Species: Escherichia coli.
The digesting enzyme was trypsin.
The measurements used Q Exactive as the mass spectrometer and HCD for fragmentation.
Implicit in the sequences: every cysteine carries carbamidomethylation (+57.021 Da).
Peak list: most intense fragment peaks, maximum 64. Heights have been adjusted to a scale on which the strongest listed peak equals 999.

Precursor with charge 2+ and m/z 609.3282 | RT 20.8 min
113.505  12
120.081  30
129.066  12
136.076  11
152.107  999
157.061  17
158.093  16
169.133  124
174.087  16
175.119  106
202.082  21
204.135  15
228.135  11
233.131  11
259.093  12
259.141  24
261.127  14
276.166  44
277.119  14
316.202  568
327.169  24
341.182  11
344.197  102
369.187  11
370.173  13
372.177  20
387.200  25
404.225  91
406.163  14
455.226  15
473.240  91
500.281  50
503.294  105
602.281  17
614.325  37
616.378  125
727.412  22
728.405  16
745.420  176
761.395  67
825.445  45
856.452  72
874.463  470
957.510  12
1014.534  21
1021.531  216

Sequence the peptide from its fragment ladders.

Precursor m/z = 609.3282, charge = 2+, neutral mass = 1216.642 Da.

y series, C-terminal end first, starting from the mass of water plus a proton (19.018):
y1 175.119: +156.101 = R
y2 276.166: +101.047 = T
y3 404.225: +128.059 = Q
y4 503.294: +99.069 = V
y5 616.378: +113.084 = L/I
y6 745.420: +129.042 = E
y7 874.463: +129.043 = E
y8 1021.531: +147.068 = F
Mass difference, last y ion to MH+: 196.12 = tentatively P + V, order unknown

Start at 1.007 (a proton) and follow the b series from the N-terminus:
b? 344.197: +343.190 = residues left unassigned
b? 473.240: +129.043 = E
b? 602.281: +129.041 = E

These steps get as far as [196.12]FEELVQTR, leaving the gaps open. L is written for L/I.

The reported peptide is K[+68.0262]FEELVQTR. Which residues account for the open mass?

The gap of 196.12 is K[+68.0262], calculated 196.121.
The whole peptide comes to 1216.645 Da, against 1216.642 measured.

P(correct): 0.99
What each peak is:
120.081,immonium F
158.093,y(1)-NH3
169.133,a(1)
175.119,y(1)
228.135,int. VQ
259.093,int. EE
259.141,y(2)-NH3
276.166,y(2)
277.119,int. FE
316.202,a(2)
327.169,b(2)-NH3
344.197,b(2)
372.177,int. EEL
387.200,y(3)-NH3
404.225,y(3)
406.163,int. FEE
455.226,b(3)-H2O
473.240,b(3)
503.294,y(4)
602.281,b(4)
616.378,y(5)
727.412,y(6)-H2O
745.420,y(6)
856.452,y(7)-H2O
874.463,y(7)
1021.531,y(8)